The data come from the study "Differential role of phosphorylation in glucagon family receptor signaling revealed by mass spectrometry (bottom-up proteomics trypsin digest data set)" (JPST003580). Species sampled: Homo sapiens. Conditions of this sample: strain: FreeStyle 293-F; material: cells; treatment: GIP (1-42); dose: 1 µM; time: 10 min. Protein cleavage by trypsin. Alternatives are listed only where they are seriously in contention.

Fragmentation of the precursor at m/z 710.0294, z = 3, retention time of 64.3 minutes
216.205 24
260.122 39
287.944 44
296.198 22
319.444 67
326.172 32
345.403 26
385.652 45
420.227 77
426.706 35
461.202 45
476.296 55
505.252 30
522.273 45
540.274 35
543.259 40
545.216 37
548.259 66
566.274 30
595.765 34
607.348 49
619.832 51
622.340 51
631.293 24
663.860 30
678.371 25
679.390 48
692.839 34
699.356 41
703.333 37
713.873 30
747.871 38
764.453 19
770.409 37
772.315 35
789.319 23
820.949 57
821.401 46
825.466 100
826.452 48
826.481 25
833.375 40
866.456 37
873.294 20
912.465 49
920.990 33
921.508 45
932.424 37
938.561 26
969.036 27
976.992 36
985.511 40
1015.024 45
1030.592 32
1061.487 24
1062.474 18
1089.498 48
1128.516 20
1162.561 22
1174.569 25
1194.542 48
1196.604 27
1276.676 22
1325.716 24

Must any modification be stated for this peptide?
No modification to report.

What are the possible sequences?
TGEAETITSHYLFALGVYR 99%

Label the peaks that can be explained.
260.122,a3
420.227,y3-17
595.765,b11(2+)
607.348,y5
619.832,y10(2+)
713.873,y12(2+)
770.409,y13(2+)
820.949,y14(2+)
825.466,y7
912.465,y16-17(2+)
920.990,y16(2+)
921.508,y8-17
938.561,y8
976.992,y17-17(2+)
985.511,y17(2+)
1325.716,y11